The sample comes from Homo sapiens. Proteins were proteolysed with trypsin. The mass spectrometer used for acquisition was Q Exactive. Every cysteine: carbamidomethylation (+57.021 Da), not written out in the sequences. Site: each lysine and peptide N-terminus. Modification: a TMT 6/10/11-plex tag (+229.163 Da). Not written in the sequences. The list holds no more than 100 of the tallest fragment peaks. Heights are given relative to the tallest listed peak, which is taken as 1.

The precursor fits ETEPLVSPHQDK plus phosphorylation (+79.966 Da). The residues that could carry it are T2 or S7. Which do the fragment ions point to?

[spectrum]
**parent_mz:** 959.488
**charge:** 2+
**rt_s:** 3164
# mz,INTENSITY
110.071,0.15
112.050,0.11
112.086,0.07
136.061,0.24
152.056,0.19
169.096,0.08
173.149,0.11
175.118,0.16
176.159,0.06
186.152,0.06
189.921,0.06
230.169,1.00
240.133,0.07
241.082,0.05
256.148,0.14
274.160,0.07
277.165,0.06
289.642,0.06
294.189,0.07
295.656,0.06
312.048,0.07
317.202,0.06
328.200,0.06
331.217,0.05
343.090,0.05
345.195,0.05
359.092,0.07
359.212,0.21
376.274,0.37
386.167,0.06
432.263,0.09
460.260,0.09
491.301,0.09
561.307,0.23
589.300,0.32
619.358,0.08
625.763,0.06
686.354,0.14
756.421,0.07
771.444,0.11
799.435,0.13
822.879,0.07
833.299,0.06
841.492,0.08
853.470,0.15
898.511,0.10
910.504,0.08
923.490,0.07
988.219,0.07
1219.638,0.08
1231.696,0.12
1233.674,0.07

The site is S7: ETEPLVS[+79.9663]PHQDK. The ion evidence from b3+ at 589.300, b4+ at 686.354 and b5+ at 799.435 matches a modified S7 and not a modification on T2.

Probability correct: 99%
Annotation:
* 376.27 = y1+
* 491.30 = y2+
* 619.36 = y3+
* 756.42 = y4+
* 853.47 = y5+
* 359.21 = b1+
* 460.26 = b2+
* 589.30 = b3+
* 686.35 = b4+
* 799.44 = b5+
* 898.51 = b6+
* 1231.70 = y9-H3PO4+
* 331.22 = a1+
* 432.26 = a2+
* 561.31 = a3+
* 771.44 = a5+
* 910.50 = p-H3PO4++
* 110.07 = Imm-H
* 230.17 = whole tag